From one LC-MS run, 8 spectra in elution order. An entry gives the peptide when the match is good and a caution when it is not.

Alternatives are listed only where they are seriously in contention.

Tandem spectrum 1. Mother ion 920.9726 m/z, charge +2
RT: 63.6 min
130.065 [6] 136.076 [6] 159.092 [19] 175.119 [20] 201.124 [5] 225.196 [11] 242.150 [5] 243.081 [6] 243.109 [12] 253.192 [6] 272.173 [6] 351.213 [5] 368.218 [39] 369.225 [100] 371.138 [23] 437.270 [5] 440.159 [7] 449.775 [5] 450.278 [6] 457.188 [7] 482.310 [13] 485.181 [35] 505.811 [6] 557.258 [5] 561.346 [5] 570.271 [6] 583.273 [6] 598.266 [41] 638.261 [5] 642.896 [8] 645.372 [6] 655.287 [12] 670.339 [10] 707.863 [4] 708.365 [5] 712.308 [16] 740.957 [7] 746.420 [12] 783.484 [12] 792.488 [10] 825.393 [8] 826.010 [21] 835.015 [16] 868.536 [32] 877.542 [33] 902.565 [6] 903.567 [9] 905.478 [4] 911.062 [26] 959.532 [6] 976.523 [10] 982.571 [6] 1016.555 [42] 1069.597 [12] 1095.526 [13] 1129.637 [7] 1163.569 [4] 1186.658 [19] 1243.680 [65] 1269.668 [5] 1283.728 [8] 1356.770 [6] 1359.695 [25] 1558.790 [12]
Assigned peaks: 136.076 -> immonium Y, 175.119 -> y1, 201.124 -> int. VT, 243.081 -> b2, 243.109 -> int. QN, 272.173 -> y2, 351.213 -> y3-H2O, 369.225 -> y3, 371.138 -> b3, 457.188 -> a4, 482.310 -> y4, 485.181 -> b4, 570.271 -> a5, 598.266 -> b5, 638.261 -> b6-NH3, 645.372 -> y5, 655.287 -> b6, 712.308 -> b7, 746.420 -> y6, 825.393 -> b8, 959.532 -> y8, 1016.555 -> y9, 1095.526 -> b11, 1129.637 -> y10, 1186.658 -> y11, 1243.680 -> y12, 1356.770 -> y13
Best match: C[Pyro-carbamidomethyl]VQNLGGIGNVTYLPPR
Confidence: fair, 75%

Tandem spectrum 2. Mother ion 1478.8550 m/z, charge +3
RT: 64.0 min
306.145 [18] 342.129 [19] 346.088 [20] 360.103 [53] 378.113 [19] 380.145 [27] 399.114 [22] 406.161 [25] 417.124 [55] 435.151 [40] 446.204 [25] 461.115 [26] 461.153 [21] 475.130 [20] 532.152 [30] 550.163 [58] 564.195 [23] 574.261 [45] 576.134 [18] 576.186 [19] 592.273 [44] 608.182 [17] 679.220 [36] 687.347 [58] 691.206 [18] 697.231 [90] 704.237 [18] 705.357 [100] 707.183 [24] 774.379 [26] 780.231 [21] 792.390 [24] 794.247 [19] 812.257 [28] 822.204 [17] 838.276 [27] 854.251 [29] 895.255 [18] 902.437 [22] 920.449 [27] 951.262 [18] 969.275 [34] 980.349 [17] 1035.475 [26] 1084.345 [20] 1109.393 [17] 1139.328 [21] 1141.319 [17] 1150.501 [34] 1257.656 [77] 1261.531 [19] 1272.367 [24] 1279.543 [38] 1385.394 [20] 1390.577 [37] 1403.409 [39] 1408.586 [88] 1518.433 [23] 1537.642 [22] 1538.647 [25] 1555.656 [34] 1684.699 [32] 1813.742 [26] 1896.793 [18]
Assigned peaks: 306.145 -> b3, 346.088 -> int. DDD, 360.103 -> y3-H2O, 378.113 -> y3, 380.145 -> int. TYD, 406.161 -> int. EEF, 417.124 -> int. GDDE, 435.151 -> int. DDFG, 446.204 -> b5-H2O, 461.115 -> int. DDDD, 461.153 -> int. DTDE, 475.130 -> y4-H2O, 532.152 -> y5-H2O, 550.163 -> y5, 574.261 -> b6-H2O, 592.273 -> b6, 679.220 -> y6-H2O, 687.347 -> b7-H2O, 697.231 -> y6, 705.357 -> b7, 774.379 -> b8-H2O, 792.390 -> b8, 794.247 -> y7-H2O, 812.257 -> y7, 902.437 -> b9-H2O, 920.449 -> b9, 1035.475 -> b10, 1139.328 -> y10-H2O, 1150.501 -> b11, 1261.531 -> b12-H2O, 1272.367 -> y11, 1279.543 -> b12, 1385.394 -> y12-H2O, 1390.577 -> b13-H2O, 1403.409 -> y12, 1408.586 -> b13, 1518.433 -> y13, 1537.642 -> b14-H2O, 1538.647 -> b14-H2O 13C, 1555.656 -> b14, 1684.699 -> b15, 1813.742 -> b16, 1896.793 -> b17-H2O
Best match: AYAGTQLSQDDEEFEETYDTDEDDFDMDDDDDFGDDED via the M+2 peak
Confidence: firm, 99%
Modified residues: none
Elemental formula: C181H242N40O89S
Share of listed intensity explained: 75%
Taxon: Synechocystis sp.
Order not fixed by the main ion series: A1-A3, G4-Q6, T17-F25, G34-D35, D36-D38

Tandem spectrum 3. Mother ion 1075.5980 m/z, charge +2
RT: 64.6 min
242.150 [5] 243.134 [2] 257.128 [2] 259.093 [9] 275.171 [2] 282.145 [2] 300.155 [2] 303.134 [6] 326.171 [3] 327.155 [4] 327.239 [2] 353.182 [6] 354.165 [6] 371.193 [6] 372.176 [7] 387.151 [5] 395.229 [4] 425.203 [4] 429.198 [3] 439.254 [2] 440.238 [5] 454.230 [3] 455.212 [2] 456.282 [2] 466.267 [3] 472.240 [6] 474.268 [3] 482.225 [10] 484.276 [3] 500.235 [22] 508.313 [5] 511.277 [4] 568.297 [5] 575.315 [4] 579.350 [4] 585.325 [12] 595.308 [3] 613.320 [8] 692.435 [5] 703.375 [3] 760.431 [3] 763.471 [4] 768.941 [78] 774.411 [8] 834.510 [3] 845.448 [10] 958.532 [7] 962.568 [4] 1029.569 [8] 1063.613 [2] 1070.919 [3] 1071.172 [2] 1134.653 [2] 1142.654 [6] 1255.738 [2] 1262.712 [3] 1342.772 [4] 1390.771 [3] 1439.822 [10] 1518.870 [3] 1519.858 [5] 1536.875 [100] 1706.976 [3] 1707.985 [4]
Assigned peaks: 242.150 -> int. IAG, 243.134 -> int. EI, 259.093 -> b2, 275.171 -> y2, 282.145 -> int. PPS, 354.165 -> b3-H2O, 371.193 -> int. EIAG, 372.176 -> b3, 395.229 -> int. LPPS, 425.203 -> b4-H2O, 472.240 -> a5, 474.268 -> y4, 482.225 -> b5-H2O, 500.235 -> b5, 508.313 -> int. PPSLL, 575.315 -> y5, 579.350 -> int. PPSLLA, 585.325 -> a6, 595.308 -> b6-H2O, 613.320 -> b6, 703.375 -> y6, 760.431 -> y15-NH3²⁺, 768.941 -> y15²⁺, 774.411 -> y7, 845.448 -> y8, 958.532 -> y9, 1029.569 -> y10, 1142.654 -> y11, 1255.738 -> y12, 1342.772 -> y13, 1439.822 -> y14, 1518.870 -> y15-H2O, 1519.858 -> y15-NH3, 1536.875 -> y15, 1706.976 -> y17, 1707.985 -> y17 13C
Best match: EEIAGLPPSLLALAAQTAQQK via the M+1 peak
Confidence: firm, 99%
Modified residues: none
Elemental formula: C95H161N25O31
Share of listed intensity explained: 81%
Taxon: Synechocystis sp.
Order not fixed by the main ion series: A18-Q19, Q20-K21

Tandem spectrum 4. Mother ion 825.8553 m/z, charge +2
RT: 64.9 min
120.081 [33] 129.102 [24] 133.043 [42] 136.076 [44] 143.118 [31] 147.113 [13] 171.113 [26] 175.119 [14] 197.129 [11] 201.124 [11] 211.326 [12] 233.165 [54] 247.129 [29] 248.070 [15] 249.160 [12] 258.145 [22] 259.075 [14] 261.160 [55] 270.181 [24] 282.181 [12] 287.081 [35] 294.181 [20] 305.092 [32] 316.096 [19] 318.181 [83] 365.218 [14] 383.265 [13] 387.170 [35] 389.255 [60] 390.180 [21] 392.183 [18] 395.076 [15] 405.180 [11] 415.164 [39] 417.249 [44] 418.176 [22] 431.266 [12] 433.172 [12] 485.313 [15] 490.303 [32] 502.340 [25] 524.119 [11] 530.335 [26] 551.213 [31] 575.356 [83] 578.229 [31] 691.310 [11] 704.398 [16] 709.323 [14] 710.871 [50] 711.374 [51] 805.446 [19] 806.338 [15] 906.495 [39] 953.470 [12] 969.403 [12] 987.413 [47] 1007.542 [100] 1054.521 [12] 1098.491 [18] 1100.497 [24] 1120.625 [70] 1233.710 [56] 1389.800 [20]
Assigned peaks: 133.043 -> immonium C(cam), 136.076 -> immonium Y, 201.124 -> y2-H2O, 258.145 -> y3-H2O, 259.075 -> b2-H2O, 316.096 -> b3-H2O, 405.180 -> a4, 415.164 -> b4-H2O, 433.172 -> b4, 551.213 -> y5, 578.229 -> b5-H2O, 691.310 -> b6-H2O, 709.323 -> b6, 806.338 -> b7-H2O, 969.403 -> b8-H2O, 987.413 -> b8, 1100.497 -> b9
Best match: EM[Oxidation]GVYLDYIC[Carbamidomethyl]S[Formyl]GLS
Confidence: speculative, 25%
Alternatives: EM[Oxidation]GVYLDYIC[Carbamidomethyl]SGLS[Formyl] [speculative, 15%]

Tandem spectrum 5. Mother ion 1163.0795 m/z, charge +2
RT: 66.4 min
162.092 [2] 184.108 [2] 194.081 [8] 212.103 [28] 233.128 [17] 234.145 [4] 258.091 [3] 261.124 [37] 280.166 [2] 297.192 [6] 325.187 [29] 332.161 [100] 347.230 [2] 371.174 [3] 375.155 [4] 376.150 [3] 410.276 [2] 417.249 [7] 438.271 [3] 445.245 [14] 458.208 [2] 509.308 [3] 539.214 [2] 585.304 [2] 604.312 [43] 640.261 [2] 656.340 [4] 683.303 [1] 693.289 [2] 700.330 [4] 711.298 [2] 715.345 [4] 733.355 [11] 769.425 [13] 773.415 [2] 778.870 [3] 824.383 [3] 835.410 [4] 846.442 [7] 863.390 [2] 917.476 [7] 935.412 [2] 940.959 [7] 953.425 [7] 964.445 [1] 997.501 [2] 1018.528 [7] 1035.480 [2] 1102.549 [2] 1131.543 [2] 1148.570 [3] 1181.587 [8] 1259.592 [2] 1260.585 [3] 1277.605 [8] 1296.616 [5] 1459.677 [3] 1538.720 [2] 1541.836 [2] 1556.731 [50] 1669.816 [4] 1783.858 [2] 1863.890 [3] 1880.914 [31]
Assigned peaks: 184.108 -> int. PN-CO, 212.103 -> int. PN, 233.128 -> a2, 234.145 -> y2, 258.091 -> int. PC[Carbamidomethyl], 261.124 -> b2, 325.187 -> int. LPN, 332.161 -> b3, 347.230 -> y3, 371.174 -> int. PC[Carbamidomethyl]I, 376.150 -> int. PYD, 417.249 -> a4, 438.271 -> int. LPNL, 445.245 -> b4, 458.208 -> int. PC[Carbamidomethyl]IS, 539.214 -> int. PYDY, 585.304 -> int. PNLPY, 604.312 -> y5, 640.261 -> int. PYDYT, 656.340 -> b6, 700.330 -> int. PNLPYD, 711.298 -> int. PYDYTA, 715.345 -> y6-H2O, 733.355 -> y6, 769.425 -> b7, 778.870 -> y13²⁺, 835.410 -> y14²⁺, 846.442 -> y7, 917.476 -> y8, 940.959 -> y16²⁺, 997.501 -> y17²⁺, 1018.528 -> y9, 1181.587 -> y10, 1296.616 -> y11, 1459.677 -> y12, 1538.720 -> y13-H2O, 1556.731 -> y13, 1669.816 -> y14, 1783.858 -> y15, 1863.890 -> y16-NH3, 1880.914 -> y16
Best match: [Delta:H(2)C(2)]-AYALPNLPYDYTALEPC[Carbamidomethyl]ISK
Confidence: good, 90%
Modified residues: an acetaldehyde adduct on the N-terminus and carbamidomethylation on C17
Share of listed intensity explained: 88%
Taxon: Synechocystis sp.
Order not fixed by the main ion series: A1-Y2, P16-C17, S19-K20

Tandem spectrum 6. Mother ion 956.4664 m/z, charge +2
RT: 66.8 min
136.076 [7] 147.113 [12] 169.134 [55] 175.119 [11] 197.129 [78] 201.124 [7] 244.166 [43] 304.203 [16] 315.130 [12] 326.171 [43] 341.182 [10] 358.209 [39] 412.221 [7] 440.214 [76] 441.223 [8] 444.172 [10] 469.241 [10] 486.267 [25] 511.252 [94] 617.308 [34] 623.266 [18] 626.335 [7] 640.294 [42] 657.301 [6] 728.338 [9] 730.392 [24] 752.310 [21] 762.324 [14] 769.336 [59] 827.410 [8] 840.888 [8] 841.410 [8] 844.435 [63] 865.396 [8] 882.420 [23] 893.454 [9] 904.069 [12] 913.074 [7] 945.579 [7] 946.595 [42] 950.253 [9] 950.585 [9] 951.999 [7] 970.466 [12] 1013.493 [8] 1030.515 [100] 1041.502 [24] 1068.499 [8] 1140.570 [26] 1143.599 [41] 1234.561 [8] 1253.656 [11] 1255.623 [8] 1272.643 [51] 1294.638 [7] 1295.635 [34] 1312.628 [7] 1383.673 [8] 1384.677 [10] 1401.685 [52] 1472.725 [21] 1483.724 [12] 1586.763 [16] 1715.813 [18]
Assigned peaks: 147.113 -> y1, 169.134 -> a2, 197.129 -> b2, 244.166 -> y2, 315.130 -> int. AEN, 326.171 -> b3, 341.182 -> y3-NH3, 358.209 -> y3, 412.221 -> a4, 440.214 -> b4, 444.172 -> int. ENAE, 469.241 -> y4-NH3, 486.267 -> y4, 511.252 -> b5, 617.308 -> y5, 623.266 -> b6-NH3, 640.294 -> b6, 730.392 -> y6, 752.310 -> b7-NH3, 769.336 -> b7, 827.410 -> y7-NH3, 844.435 -> y7, 865.396 -> b8-NH3, 882.420 -> b8, 1013.493 -> y8-NH3, 1030.515 -> y8, 1068.499 -> b9, 1143.599 -> y9, 1255.623 -> y10-NH3, 1272.643 -> y10, 1295.635 -> b11, 1383.673 -> y11-H2O, 1384.677 -> y11-H2O 13C, 1401.685 -> y11, 1472.725 -> y12, 1586.763 -> y13, 1715.813 -> y14
Best match: [Delta:H(2)C(2)]-VAENAEELWNLMQNPK
Confidence: fair, 80%

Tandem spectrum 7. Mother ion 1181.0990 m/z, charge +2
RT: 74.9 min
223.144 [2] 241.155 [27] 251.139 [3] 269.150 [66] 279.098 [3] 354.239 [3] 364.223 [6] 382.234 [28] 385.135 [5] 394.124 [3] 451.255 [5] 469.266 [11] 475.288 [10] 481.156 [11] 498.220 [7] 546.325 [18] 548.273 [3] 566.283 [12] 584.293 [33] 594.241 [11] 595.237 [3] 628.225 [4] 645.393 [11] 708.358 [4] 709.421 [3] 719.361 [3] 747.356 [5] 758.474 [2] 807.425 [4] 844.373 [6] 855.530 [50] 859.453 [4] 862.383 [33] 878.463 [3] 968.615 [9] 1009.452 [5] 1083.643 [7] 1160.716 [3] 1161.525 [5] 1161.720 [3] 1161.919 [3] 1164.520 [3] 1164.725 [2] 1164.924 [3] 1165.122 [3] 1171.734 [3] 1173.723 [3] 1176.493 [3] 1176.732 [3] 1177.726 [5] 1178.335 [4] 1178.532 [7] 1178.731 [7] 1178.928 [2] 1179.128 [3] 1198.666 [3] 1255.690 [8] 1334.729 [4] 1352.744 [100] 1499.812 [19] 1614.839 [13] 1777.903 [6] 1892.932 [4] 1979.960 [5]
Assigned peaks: 241.155 -> a2, 251.139 -> b2-H2O, 269.150 -> b2, 279.098 -> int. DY, 354.239 -> a3, 364.223 -> b3-H2O, 382.234 -> b3, 385.135 -> int. PGDD, 394.124 -> int. DYD, 451.255 -> b4-H2O, 469.266 -> b4, 475.288 -> y5, 481.156 -> int. SDYD, 498.220 -> int. PGDDI, 546.325 -> y6, 566.283 -> b5-H2O, 584.293 -> b5, 645.393 -> y7, 719.361 -> a6, 747.356 -> b6, 758.474 -> y8, 844.373 -> b7-H2O, 855.530 -> y9, 862.383 -> b7, 968.615 -> y10, 1009.452 -> b8, 1083.643 -> y11, 1198.666 -> y12, 1255.690 -> y13, 1334.729 -> y14-H2O, 1352.744 -> y14, 1499.812 -> y15, 1614.839 -> y16, 1777.903 -> y17, 1892.932 -> y18, 1979.960 -> y19
Best match: [Delta:H(2)C(2)]-ELLSDYDFPGDDIPIVAGSALK
Confidence: good, 90%
Modified residues: an acetaldehyde adduct on the N-terminus
Share of listed intensity explained: 84%
Taxon: Synechocystis sp.
Order not fixed by the main ion series: E1-L2, G18-K22

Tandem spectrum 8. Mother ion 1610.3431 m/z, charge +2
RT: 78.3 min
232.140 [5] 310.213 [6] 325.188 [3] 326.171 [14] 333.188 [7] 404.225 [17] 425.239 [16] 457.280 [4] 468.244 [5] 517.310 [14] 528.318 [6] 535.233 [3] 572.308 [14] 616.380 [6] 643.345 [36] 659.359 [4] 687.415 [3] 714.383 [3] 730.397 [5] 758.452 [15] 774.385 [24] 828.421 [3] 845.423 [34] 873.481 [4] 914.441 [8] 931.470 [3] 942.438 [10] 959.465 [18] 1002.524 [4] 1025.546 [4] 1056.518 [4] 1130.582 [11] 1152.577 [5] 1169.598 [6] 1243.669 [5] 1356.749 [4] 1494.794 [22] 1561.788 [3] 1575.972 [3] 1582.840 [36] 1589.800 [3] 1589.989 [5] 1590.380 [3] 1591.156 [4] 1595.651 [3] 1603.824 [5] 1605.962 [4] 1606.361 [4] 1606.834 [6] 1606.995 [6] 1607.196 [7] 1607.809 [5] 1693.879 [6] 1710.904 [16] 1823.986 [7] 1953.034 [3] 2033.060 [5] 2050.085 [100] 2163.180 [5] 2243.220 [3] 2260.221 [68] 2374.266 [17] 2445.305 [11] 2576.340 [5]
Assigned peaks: 232.140 -> y2, 310.213 -> int. PIV, 325.188 -> int. NPI, 326.171 -> b3, 333.188 -> y3, 404.225 -> y4, 425.239 -> b4, 457.280 -> int. PIVF, 468.244 -> int. PEIQ, 517.310 -> y5, 528.318 -> int. PIVFA, 572.308 -> b5, 616.380 -> y6, 643.345 -> b6, 659.359 -> int. PIVFAM, 687.415 -> y7, 758.452 -> y8, 774.385 -> b7, 845.423 -> b8, 873.481 -> y9, 931.470 -> a9, 942.438 -> b9-NH3, 959.465 -> b9, 1002.524 -> y10, 1025.546 -> y19²⁺, 1056.518 -> b10, 1130.582 -> y11, 1152.577 -> b11-NH3, 1169.598 -> b11, 1243.669 -> y12, 1356.749 -> y13, 1494.794 -> y28-H2O²⁺, 1582.840 -> y15, 1693.879 -> y16-NH3, 1710.904 -> y16, 1823.986 -> y17, 1953.034 -> y18, 2033.060 -> y19-NH3, 2050.085 -> y19, 2163.180 -> y20, 2260.221 -> y21, 2374.266 -> y22, 2445.305 -> y23, 2576.340 -> y24
Best match: DPIVFAMANPIPEIQPELIQEDAAVIATGR via the M+1 peak
Confidence: firm, 99%
Modified residues: none
Elemental formula: C144H232N36O45S
Share of listed intensity explained: 88%
Taxon: Synechocystis sp.
Order not fixed by the main ion series: D1-I3, P16-E17, G29-R30

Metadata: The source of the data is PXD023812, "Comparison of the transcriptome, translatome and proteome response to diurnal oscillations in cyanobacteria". In terms of species, the sample is from Synechocystis sp. PCC 6803 substr. GT-I. Bead-beating lysis in 8 M urea/TEAB, DTT/CAA reduction-alkylation, Lys-C then trypsin digestion, C18 Sep-Pak cleanup; nanoLC on 50 cm C18 column, 90 min gradient, Q Exactive HF data-dependent Top 8 acquisition. Recorded for this sample: strain: PCC 6803 substrain GT-I; material: cells; medium: BG-11; setting: turbidostat photobioreactor, artificial day-night light regime, 7% CO2. enzyme=trypsin. Fragmentation was carried out by HCD, with Q Exactive HF as the instrument.